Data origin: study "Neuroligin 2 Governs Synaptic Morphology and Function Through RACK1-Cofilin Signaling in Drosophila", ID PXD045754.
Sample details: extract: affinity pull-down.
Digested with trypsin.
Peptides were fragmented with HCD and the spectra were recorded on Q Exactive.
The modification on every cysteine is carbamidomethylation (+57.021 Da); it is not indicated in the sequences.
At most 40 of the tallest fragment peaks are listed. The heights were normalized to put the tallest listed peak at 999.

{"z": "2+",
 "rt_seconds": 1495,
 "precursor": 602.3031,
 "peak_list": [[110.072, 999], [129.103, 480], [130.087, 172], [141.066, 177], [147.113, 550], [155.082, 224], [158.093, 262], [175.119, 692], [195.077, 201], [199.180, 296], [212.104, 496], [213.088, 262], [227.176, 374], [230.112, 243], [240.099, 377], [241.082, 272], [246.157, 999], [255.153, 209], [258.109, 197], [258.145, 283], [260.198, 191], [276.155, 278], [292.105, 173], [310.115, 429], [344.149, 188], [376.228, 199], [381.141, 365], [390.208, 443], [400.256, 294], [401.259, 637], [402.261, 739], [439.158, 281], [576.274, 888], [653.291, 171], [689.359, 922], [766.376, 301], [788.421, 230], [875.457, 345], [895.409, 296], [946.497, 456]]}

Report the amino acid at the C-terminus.
R, arginine.

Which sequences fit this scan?
QEASVIGESGAR (prob. 99%)

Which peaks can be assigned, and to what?
- y1-NH3, 158.093
- y1, 175.119
- a2, 230.112
- b2-H2O, 240.099
- b2-NH3, 241.082
- y2, 246.157
- b2, 258.109
- internal ASV, 258.145
- y4, 390.208
- y6, 576.274
- y7, 689.359
- y8, 788.421
- y9, 875.457
- y10, 946.497
Apparently also in the isolation window: DGHEIYEDAR [z=2] - b3 310.115, b4 439.158, y5 653.291, y6 766.376